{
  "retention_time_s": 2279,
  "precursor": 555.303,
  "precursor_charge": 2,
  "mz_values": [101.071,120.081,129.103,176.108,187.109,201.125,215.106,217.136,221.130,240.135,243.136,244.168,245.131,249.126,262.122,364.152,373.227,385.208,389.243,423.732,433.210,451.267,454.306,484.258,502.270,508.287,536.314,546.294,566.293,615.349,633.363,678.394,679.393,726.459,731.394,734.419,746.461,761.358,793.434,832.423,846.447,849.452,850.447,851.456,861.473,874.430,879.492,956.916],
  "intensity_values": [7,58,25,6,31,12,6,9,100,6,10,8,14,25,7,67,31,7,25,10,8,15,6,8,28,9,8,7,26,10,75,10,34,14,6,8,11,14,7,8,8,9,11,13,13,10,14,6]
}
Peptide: TFDIPFKEI
Match confidence: very high
Alternative assignments: nothing close
Modifications: none | Elemental formula: C54H80N10O15 | Monoisotopic mass: 1108.5805 Da | Matched intensity: 59% | Backbone bonds with an ion: 6 of 8 | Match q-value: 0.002 | Protein: NH(3)-dependent NAD(+) synthetase (nadE, A0A1M6H6M7) | Location: 72-80 | Cleavage: one end was not made by the enzyme | Order taken from the database: T1-F2, E8-I9
Peaks accounted for: 389.243 y3, 536.314 y4, 633.363 y5, 746.461 y6, 861.473 y7, 249.126 b2, 364.152 b3, 849.452 b7, 243.136 y2-H2O, 615.349 y5-H2O, 832.423 b7-NH3, 221.130 a2, 546.294 p-H2O^2, 217.136 internal-PF-CO, 245.131 internal-PF, 373.227 internal-PFK, 502.270 internal-PFKE, 120.081 imm. F

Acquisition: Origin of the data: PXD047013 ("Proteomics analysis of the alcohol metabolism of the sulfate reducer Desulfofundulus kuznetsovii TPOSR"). The sample was taken from Desulfofundulus sp. TPOSR. Conditions of this sample: strain: TPOSR (DSM 110707); genome: GCF_011393055.1; material: cells; time: mid-exponential phase. For digestion, trypsin was used. Fragmentation by HCD; spectra measured on Orbitrap Exploris 480.